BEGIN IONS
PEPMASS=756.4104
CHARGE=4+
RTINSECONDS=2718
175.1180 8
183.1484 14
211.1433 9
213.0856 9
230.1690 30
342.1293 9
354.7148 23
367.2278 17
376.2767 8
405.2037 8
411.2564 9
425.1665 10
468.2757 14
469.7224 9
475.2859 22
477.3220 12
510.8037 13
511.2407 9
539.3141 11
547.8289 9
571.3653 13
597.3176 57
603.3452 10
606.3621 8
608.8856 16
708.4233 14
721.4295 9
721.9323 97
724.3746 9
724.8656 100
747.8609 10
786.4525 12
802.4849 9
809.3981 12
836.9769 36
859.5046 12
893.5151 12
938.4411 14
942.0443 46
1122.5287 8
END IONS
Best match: [TMT6plex]-HTEPN[Deamidated]ETTPLTEPEK[TMT6plex]GPVETK[TMT6plex], very strong, 98%
Calculated monoisotopic mass: 3021.6115 Da | Mass error: +0.3 ppm | Bond coverage: 16 of 20 | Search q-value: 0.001 | Protein match: Isoform 2 of Neural cell adhesion molecule 1 (Ncam1, P13595-2) | Species: Mus musculus | Order not fixed by the main ion series: P4-N5, P13-E14, P17-V18
Interpreted peaks:
- y9^2, 721.93
- b3, 597.32
- y13^2, 942.04
- y11^2, 836.98
- whole tag, 230.17
- b1, 367.23
- y7^2, 608.89
- b6, 938.44
- internal PL-28, 183.15
- b2, 468.28
- y6, 859.50
- y2, 477.32
- y12^2, 893.52
- y10^2, 786.45
- b5, 809.40
- internal PN[Deamidated], 213.09
- b6^2, 469.72
- b7-18^2, 511.24
- y5, 802.48
- internal EPN[Deamidated], 342.13
- internal PL, 211.14
- y3, 606.36
- y1, 376.28
- b5^2, 405.20
- b8-18, 1122.53

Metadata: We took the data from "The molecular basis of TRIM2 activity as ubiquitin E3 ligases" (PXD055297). Species listed for the study: Homo sapiens and Mus musculus. The proteins underwent trypsin digestion. These are HCD spectra.